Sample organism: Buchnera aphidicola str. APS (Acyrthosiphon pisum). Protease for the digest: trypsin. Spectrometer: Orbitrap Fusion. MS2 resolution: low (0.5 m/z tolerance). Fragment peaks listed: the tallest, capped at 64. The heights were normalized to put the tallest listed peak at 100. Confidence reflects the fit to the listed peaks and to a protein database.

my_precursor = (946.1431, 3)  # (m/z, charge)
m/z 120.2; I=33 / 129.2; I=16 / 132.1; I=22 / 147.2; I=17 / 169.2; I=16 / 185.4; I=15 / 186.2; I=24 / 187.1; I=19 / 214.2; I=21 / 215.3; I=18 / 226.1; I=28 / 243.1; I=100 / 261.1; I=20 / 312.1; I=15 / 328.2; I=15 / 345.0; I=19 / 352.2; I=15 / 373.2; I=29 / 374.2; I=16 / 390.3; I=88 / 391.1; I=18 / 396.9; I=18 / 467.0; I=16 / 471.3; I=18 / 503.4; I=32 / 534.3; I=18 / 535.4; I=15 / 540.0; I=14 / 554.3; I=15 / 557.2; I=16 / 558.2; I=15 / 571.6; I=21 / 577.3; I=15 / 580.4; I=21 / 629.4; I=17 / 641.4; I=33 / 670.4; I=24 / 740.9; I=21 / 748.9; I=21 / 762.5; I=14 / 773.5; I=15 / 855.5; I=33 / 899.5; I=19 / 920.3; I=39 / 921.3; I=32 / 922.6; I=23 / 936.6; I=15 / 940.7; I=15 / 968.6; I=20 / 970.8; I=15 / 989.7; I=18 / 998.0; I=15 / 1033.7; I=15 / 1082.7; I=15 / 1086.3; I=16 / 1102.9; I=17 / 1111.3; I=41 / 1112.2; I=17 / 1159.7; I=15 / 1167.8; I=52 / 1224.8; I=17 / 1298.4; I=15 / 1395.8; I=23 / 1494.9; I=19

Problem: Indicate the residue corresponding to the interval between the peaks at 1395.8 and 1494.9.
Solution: A residue mass of 99.1, that of valine (V), matches the observed gap of 99.1.

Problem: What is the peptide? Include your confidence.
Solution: NQFILGPTNEEVVTNFIGSEIHSYK, 99%

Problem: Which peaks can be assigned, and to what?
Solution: 120.2 F immonium; 129.2 y(1)-H2O; 147.2 y(1); 226.1 b(2)-NH3; 243.1 b(2); 373.2 b(3)-NH3; 390.3 b(3); 391.1 b(3) M+1; 503.4 b(4); 534.3 y(4); 629.4 y(5)-H2O; 920.3 y(8); 968.6 b(9)-NH3; 1033.7 y(9); 1082.7 y(19)++; 1111.3 y(20)++; 1167.8 y(21)++; 1395.8 y(12); 1494.9 y(13)

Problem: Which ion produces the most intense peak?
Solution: The m/z 243.1 peak is b(2), meaning the first 2 residues (NQ), charge 1+.

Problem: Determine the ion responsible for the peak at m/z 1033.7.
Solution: m/z: 1033.7 | Ion: y(9) | Description: the last 9 residues (IGSEIHSYK), charge 1+

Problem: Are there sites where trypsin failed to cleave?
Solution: None present.

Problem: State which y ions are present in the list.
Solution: y1, y4, y8, y9, y12, y13, y19, y20 and y21.